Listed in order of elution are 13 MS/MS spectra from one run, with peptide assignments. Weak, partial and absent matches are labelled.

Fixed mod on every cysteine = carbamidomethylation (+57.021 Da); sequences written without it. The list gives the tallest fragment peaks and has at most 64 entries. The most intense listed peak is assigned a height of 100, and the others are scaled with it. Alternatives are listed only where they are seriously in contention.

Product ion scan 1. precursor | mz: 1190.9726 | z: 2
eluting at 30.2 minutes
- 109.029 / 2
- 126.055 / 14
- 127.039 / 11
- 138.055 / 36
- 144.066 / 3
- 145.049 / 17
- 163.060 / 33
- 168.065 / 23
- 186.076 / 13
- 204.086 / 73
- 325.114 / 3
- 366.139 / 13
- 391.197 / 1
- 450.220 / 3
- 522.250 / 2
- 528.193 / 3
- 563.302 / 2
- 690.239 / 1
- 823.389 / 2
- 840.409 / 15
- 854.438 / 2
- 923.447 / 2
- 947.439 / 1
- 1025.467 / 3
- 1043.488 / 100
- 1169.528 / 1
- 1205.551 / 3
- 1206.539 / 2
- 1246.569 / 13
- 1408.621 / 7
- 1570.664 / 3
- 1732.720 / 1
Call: YN[Glycan:HexNAc2Hex7]ISSEK (confidence 0.90)
Fragment assignments:
138.06  HexNAc fragment oxonium
144.07  HexNAc fragment oxonium
168.07  HexNAc-2H2O oxonium
186.08  HexNAc-H2O oxonium
204.09  HexNAc oxonium
366.14  HexHexNAc oxonium
391.20  b3
450.22  y4
522.25  Y1^2
528.19  Hex2HexNAc oxonium
563.30  y5
840.41  Y0
1043.49  Y1
1246.57  Y2
1408.62  Y3
1570.66  Y4
1732.72  Y5

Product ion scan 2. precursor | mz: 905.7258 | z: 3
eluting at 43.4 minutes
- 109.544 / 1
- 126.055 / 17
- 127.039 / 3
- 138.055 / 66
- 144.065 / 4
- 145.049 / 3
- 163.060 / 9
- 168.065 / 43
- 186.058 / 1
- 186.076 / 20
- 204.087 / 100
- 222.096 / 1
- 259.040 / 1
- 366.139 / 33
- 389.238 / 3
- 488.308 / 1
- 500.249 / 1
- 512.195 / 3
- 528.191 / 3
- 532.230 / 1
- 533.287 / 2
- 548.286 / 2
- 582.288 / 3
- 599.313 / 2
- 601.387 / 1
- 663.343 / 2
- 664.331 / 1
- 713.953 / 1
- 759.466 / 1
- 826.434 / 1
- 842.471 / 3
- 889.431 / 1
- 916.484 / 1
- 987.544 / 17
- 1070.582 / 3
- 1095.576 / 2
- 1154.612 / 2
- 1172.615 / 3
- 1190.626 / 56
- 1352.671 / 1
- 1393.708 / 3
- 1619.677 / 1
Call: N[Glycan:HexNAc3Hex6Fuc1]NSALVLEK (confidence 0.90)
Fragment assignments:
138.06  HexNAc fragment oxonium
144.07  HexNAc fragment oxonium
168.07  HexNAc-2H2O oxonium
186.08  HexNAc-H2O oxonium
204.09  HexNAc oxonium
366.14  HexHexNAc oxonium
389.24  y3
488.31  y4
500.25  b5
512.20  HexHexNAcFuc oxonium
528.19  Hex2HexNAc oxonium
582.29  b6-NH3
599.31  b6
601.39  y5
759.47  y7
987.54  Y0
1190.63  Y1
1393.71  Y2

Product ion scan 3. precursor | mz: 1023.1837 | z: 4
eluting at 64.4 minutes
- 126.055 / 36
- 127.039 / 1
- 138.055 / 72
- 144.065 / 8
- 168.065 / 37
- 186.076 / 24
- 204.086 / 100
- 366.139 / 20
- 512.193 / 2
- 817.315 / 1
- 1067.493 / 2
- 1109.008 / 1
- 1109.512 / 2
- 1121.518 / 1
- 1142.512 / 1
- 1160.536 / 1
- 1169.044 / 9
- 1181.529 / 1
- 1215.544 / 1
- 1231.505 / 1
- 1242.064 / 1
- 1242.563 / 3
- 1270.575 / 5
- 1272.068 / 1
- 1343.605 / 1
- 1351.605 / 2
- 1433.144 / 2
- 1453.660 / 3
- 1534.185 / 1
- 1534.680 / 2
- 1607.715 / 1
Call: unknown

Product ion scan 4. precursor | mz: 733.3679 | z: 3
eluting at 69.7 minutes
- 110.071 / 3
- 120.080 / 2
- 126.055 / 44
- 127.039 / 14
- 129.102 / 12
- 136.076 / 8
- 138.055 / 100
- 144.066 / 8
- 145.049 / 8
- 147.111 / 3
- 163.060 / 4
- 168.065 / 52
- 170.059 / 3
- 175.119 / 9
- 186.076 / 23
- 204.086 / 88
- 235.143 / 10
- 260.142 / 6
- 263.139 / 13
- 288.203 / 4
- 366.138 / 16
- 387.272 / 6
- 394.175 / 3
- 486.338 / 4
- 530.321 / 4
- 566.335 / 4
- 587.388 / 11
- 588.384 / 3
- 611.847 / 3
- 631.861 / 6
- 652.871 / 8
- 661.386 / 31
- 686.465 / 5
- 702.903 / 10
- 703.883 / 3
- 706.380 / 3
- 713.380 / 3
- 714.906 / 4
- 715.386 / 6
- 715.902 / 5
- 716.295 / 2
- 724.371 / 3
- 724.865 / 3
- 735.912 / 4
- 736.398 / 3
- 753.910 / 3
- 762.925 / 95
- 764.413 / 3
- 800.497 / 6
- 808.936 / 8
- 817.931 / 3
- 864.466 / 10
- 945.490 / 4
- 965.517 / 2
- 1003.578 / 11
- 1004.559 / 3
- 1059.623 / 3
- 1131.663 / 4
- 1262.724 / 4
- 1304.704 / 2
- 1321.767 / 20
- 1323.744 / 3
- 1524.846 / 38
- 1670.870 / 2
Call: VYMKNVTVVLR, glycosylated (about 876 Da of glycan, composition uncertain) (confidence 0.90)
Fragment assignments:
136.08  Y immonium
138.06  HexNAc fragment oxonium
144.07  HexNAc fragment oxonium
168.07  HexNAc-2H2O oxonium
175.12  y1
186.08  HexNAc-H2O oxonium
204.09  HexNAc oxonium
235.14  a2
260.14  int MK
263.14  b2
288.20  y2
366.14  HexHexNAc oxonium
387.27  y3
394.18  b3
486.34  y4
530.32  y9^2
587.39  y5
611.85  y10^2
661.39  Y0^2
686.47  y6
762.93  Y1^2
800.50  y7
864.47  Y2^2
945.49  Y3^2
1059.62  y9
1321.77  Y0
1524.85  Y1

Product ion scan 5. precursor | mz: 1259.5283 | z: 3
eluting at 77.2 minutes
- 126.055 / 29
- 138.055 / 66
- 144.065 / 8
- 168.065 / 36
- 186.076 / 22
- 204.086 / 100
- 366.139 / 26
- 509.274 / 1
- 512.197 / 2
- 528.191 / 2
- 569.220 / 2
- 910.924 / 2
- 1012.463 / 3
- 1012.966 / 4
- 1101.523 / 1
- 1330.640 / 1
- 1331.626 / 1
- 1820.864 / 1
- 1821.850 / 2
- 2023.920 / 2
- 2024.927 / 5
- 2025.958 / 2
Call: no reliable match

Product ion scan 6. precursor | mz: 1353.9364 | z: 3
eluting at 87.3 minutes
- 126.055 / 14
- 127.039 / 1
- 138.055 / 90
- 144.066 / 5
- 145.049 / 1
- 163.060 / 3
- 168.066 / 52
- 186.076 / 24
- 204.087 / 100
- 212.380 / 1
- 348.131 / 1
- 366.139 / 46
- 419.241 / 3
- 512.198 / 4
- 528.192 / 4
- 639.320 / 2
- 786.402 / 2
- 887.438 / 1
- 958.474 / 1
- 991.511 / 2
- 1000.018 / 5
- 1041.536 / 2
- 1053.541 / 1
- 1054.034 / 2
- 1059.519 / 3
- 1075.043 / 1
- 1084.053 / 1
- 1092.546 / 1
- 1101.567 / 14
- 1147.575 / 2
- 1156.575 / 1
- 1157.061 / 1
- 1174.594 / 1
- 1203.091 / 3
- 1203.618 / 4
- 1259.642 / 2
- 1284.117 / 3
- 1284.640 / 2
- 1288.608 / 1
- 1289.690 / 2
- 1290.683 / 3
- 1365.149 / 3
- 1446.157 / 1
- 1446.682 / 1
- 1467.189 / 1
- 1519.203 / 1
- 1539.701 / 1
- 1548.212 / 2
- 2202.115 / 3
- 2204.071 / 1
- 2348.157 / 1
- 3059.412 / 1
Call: VGVNKNQTVTATFGYPFR plus an N-glycan near 2061 Da; its composition is open (confidence 0.90)
Fragment assignments:
138.06  HexNAc fragment oxonium
144.07  HexNAc fragment oxonium
168.07  HexNAc-2H2O oxonium
186.08  HexNAc-H2O oxonium
204.09  HexNAc oxonium
366.14  HexHexNAc oxonium
419.24  y3
512.20  HexHexNAcFuc oxonium
528.19  Hex2HexNAc oxonium
639.32  y5
786.40  y6
887.44  y7
958.47  y8
1000.02  Y0^2
1059.52  y9
1101.57  Y1^2
1174.59  Y1+Fuc^2
1203.09  Y2^2
1259.64  y11
1284.12  Y3^2
1365.15  Y4^2
1446.16  Y5^2
2202.12  Y1
2348.16  Y1+Fuc

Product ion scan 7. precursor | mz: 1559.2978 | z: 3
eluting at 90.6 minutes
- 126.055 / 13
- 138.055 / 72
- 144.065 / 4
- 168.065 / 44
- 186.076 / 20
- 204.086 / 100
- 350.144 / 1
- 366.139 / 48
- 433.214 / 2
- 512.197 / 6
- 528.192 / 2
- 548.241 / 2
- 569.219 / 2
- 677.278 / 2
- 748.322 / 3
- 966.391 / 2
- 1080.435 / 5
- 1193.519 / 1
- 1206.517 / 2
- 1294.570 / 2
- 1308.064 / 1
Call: IYYSDFSNQTINSMAEDGSNR, glycosylated (about 2264 Da of glycan, composition uncertain) (confidence 0.90)
Fragment assignments:
138.06  HexNAc fragment oxonium
144.07  HexNAc fragment oxonium
168.07  HexNAc-2H2O oxonium
186.08  HexNAc-H2O oxonium
204.09  HexNAc oxonium
366.14  HexHexNAc oxonium
433.21  y4
512.20  HexHexNAcFuc oxonium
528.19  Hex2HexNAc oxonium
548.24  y5
677.28  y6
748.32  y7
966.39  y9
1080.44  y10
1193.52  y11
1206.52  Y0^2
1294.57  y12
1308.06  Y1^2

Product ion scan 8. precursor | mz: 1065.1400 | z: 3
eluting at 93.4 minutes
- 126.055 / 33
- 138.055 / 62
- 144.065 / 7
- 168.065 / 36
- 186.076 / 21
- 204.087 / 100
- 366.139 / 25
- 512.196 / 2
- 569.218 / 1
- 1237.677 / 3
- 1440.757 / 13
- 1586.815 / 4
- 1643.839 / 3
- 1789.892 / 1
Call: unassigned

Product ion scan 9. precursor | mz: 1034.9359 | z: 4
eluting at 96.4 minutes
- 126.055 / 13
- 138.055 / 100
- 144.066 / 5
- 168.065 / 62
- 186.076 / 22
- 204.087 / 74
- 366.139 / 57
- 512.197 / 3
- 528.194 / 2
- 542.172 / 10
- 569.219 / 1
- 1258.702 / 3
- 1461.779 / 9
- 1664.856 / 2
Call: none found

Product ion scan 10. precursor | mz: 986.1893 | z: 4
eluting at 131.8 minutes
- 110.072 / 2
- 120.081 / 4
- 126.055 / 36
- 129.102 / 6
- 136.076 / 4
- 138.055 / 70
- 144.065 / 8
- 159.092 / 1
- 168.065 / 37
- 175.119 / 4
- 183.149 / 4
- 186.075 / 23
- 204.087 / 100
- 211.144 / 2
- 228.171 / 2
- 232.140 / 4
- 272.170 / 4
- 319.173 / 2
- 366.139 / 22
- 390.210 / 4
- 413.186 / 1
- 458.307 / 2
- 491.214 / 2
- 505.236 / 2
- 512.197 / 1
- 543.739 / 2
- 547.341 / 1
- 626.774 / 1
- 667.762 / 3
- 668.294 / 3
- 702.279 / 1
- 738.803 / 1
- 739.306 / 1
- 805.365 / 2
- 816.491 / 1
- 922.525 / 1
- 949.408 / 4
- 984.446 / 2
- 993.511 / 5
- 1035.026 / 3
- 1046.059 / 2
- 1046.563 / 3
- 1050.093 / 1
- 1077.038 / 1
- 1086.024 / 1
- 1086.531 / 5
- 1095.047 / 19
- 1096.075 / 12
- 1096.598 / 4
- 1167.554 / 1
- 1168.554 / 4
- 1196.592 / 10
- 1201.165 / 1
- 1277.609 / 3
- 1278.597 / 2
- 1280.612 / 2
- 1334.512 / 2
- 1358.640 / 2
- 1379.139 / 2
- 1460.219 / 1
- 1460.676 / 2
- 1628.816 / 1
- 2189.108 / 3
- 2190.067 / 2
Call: DFVEIWENHTSGILLGR with an N-glycan of about 1956 Da, composition not settled (confidence 0.90)
Fragment assignments:
110.07  H immonium
120.08  F immonium
138.06  HexNAc fragment oxonium
144.07  HexNAc fragment oxonium
159.09  W immonium
168.07  HexNAc-2H2O oxonium
175.12  y1
186.08  HexNAc-H2O oxonium
204.09  HexNAc oxonium
232.14  y2
366.14  HexHexNAc oxonium
458.31  y4
491.21  b4
512.20  HexHexNAcFuc oxonium
816.49  y8
993.51  Y0^2
1095.05  Y1^2
1196.59  Y2^2
1277.61  Y3^2
1358.64  Y4^2

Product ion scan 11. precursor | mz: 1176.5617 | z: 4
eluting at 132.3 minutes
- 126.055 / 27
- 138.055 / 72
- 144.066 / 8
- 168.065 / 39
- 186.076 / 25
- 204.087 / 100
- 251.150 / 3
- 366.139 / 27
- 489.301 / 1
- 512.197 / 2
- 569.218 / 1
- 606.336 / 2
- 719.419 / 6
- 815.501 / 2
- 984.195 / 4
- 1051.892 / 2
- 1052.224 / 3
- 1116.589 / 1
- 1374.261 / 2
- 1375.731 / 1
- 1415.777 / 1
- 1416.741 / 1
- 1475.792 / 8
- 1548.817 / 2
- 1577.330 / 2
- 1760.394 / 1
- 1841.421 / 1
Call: LHNQLLPNTTTVEKDIDQVVTAGLK carrying about 1956 Da of N-glycan of unsettled composition (confidence 0.90)
Fragment assignments:
138.06  HexNAc fragment oxonium
144.07  HexNAc fragment oxonium
168.07  HexNAc-2H2O oxonium
186.08  HexNAc-H2O oxonium
204.09  HexNAc oxonium
251.15  b2
366.14  HexHexNAc oxonium
489.30  y5
512.20  HexHexNAcFuc oxonium
606.34  b5
719.42  b6
815.50  y8
984.20  Y1^3
1051.89  Y2^3
1052.22  Y2^3 13C
1374.26  Y0^2
1415.78  y13
1475.79  Y1^2
1548.82  Y1+Fuc^2
1577.33  Y2^2

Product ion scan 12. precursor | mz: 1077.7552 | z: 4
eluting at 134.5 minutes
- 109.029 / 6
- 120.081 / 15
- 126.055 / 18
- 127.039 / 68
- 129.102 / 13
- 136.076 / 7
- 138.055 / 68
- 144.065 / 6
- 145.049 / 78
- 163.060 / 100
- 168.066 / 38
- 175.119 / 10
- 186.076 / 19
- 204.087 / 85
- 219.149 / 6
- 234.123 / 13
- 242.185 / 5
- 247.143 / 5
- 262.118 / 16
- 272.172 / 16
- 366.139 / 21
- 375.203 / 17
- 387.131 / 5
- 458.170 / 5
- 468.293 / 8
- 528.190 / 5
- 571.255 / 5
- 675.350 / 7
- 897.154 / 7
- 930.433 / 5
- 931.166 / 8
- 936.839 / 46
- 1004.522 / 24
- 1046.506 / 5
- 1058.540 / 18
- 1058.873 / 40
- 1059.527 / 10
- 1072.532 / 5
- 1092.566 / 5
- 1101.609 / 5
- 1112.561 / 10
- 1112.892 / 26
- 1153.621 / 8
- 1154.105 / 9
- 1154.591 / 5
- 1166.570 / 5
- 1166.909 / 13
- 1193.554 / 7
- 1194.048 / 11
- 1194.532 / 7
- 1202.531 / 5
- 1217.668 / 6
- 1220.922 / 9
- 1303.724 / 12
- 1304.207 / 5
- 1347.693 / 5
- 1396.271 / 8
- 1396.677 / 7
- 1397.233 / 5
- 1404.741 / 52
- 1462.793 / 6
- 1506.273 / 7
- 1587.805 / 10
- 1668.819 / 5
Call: NFLKGDSLIIFVDFKDLTHLN[Glycan:HexNAc2Hex8]R (confidence 0.90)
Fragment assignments:
120.08  F immonium
138.06  HexNAc fragment oxonium
144.07  HexNAc fragment oxonium
168.07  HexNAc-2H2O oxonium
175.12  y1
186.08  HexNAc-H2O oxonium
204.09  HexNAc oxonium
219.15  int FV-CO
234.12  a2
242.19  int LK
247.14  int FV
262.12  b2
366.14  HexHexNAc oxonium
375.20  b3
528.19  Hex2HexNAc oxonium
675.35  b6
936.84  Y1^3
1004.52  Y2^3
1058.54  Y3^3
1058.87  Y3^3 13C
1112.56  Y4^3
1112.89  Y4^3 13C
1404.74  Y1^2
1462.79  b13

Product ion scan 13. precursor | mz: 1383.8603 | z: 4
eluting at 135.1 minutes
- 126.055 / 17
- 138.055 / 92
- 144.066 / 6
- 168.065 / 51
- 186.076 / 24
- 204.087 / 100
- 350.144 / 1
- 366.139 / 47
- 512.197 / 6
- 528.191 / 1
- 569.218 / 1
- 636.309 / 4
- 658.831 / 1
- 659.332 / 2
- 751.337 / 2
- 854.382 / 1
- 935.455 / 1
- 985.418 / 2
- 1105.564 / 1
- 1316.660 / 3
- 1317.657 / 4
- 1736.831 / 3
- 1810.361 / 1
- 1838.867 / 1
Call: no confident match

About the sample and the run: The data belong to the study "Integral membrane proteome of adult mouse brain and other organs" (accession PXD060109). The sample material stems from Mus musculus. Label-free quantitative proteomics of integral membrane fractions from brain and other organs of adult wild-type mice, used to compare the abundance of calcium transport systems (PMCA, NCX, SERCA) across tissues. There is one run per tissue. Conditions of this sample: genotype: wild type; material: kidney; extract: integral membrane fraction (carbonate-extracted); time: adult. Peptides were produced with trypsin as the protease.